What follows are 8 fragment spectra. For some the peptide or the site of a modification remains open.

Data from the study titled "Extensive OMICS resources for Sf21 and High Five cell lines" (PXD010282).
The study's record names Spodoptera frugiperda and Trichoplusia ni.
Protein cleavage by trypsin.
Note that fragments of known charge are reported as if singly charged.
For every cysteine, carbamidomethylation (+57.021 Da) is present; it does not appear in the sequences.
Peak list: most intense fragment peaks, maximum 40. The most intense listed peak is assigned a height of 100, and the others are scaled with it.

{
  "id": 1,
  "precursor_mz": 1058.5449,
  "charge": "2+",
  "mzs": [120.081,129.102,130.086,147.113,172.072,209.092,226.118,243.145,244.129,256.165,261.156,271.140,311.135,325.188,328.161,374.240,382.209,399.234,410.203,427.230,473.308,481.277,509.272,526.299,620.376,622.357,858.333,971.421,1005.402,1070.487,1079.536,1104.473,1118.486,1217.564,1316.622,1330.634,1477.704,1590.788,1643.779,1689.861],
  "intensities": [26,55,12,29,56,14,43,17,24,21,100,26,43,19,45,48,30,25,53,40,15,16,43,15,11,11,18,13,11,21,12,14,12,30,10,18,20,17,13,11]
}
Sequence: GNVGVVIFNHSDQEFVINK (prob. 98%)
Peaks accounted for: 261.156: y(2), 172.072: b(2), 129.102: y(1)-H2O, 410.203: b(5)-NH3, 374.240: y(3), 328.161: b(4), 509.272: b(6)-NH3, 311.135: b(4)-NH3, 427.230: b(5), 147.113: y(1), 120.081: imm F, 271.140: b(3), 399.234: a(5), 244.129: y(2)-NH3, 256.165: internal VGV, 1477.704: y(12), 1330.634: y(11), 1590.788: y(13), 243.145: a(3), 473.308: y(4), 526.299: b(6), 1643.779: b(15), 1079.536: y(9), 130.086: y(1)-NH3, 620.376: y(5), 622.357: b(7)-NH3, 1689.861: y(14)

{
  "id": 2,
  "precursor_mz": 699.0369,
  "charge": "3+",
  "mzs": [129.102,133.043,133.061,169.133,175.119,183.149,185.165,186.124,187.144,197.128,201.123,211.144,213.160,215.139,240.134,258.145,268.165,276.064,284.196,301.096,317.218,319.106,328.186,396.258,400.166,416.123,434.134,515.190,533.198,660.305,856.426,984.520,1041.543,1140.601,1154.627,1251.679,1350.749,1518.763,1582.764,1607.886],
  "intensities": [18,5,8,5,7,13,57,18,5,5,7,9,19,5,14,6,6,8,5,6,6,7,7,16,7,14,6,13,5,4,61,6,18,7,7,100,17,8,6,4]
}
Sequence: VLDCGTVVPLGKPVQNNER (prob. 99%)
Peaks accounted for: 1251.679: y(11), 856.426: y(7), 185.165: a(2), 213.160: b(2), 186.124: internal GK, 1041.543: y(9), 1350.749: y(12), 396.258: internal PLGK, 240.134: internal GTV-H2O, 183.149: internal PL-CO, 211.144: internal PL, 276.064: internal DC, 328.186: b(3), 175.119: y(1), 319.106: internal CGT, 201.123: internal TV, 1154.627: y(10), 434.134: internal DCGT, 268.165: internal PLG, 301.096: internal CGT-H2O, 258.145: internal GTV, 984.520: y(8), 169.133: internal VP-CO, 133.043: imm C(cam), 197.128: internal VP, 1607.886: y(15), 660.305: y(5)

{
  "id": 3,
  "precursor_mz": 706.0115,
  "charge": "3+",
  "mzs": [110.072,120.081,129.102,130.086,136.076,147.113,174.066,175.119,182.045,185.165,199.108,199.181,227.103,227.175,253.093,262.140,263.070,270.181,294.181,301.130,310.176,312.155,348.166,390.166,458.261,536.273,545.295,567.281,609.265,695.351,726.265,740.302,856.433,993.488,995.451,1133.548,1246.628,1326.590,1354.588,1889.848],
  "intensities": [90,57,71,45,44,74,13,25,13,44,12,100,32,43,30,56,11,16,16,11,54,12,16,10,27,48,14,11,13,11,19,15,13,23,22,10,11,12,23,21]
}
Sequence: LLASAPRPDANDTEEPEYK (prob. 60%)
Peaks accounted for: 199.181: a(2), 147.113: y(1), 129.102: y(1)-H2O, 310.176: y(2), 536.273: y(4), 130.086: y(1)-NH3, 136.076: imm Y, 227.175: b(2), 1889.848: y(17), 390.166: internal PEY

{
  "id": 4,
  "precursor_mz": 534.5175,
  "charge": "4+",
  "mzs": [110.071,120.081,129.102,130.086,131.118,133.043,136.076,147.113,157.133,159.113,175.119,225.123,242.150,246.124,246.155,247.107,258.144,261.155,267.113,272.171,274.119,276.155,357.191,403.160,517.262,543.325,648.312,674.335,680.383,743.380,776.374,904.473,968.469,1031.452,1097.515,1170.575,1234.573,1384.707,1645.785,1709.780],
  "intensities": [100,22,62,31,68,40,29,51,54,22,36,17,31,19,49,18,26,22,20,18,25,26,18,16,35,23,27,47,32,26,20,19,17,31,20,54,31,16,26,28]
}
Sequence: LQALCTTLHESHHAM(ox)TLR (prob. 90%)
Peaks accounted for: 110.071: imm H, 1170.575: y(10)-CH4SO, 674.335: y(11)++, 133.043: imm C(cam), 175.119: y(1), 680.383: y(6)-CH4SO, 242.150: b(2), 1234.573: y(10), 1709.780: y(14), 1645.785: y(14)-CH4SO, 543.325: y(5)-CH4SO, 1097.515: y(9), 904.473: y(8)-CH4SO, 968.469: y(8), 225.123: b(2)-NH3, 1384.707: y(12)-CH4SO

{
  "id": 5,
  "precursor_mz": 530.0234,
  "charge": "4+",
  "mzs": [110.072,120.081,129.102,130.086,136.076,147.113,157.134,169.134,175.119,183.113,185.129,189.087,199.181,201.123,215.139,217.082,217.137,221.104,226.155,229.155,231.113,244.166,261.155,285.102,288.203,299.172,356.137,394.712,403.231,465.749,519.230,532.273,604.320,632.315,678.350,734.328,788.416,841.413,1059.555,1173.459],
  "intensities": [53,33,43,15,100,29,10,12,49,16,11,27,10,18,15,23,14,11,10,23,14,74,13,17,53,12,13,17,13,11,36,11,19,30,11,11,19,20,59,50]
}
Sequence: EVGHNIYILCHQLAAHNK (prob. 60%)
Peaks accounted for: 136.076: imm Y, 110.072: imm H, 129.102: y(1)-H2O, 519.230: b(5)-H2O, 632.315: b(6)-H2O, 147.113: y(1), 201.123: a(2), 130.086: y(1)-NH3, 261.155: y(2)

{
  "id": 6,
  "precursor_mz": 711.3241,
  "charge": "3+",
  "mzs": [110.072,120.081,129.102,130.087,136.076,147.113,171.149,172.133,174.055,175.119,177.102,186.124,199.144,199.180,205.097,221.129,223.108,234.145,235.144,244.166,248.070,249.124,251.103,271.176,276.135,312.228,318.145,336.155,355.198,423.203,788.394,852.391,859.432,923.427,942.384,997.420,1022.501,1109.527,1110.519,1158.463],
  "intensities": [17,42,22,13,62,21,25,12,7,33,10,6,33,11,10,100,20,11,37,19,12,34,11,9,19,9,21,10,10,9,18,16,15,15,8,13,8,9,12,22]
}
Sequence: no peptide assigned

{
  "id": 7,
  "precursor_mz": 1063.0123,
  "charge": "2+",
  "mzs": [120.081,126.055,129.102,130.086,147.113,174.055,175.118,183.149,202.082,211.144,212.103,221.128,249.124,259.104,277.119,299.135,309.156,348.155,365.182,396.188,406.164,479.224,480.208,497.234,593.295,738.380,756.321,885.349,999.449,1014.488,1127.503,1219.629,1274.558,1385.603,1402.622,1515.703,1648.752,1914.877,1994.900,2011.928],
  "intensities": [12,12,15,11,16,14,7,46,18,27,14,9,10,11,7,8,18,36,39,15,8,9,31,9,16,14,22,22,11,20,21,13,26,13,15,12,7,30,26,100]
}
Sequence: not identified

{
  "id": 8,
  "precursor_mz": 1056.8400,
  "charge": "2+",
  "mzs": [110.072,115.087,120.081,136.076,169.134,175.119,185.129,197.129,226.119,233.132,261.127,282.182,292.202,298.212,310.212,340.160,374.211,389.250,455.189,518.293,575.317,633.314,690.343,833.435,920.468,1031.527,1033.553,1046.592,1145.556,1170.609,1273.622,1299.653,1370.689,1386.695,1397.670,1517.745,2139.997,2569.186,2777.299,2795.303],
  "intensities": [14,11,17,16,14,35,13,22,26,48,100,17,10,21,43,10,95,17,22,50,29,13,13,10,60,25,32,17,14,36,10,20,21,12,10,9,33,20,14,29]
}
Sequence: no confident match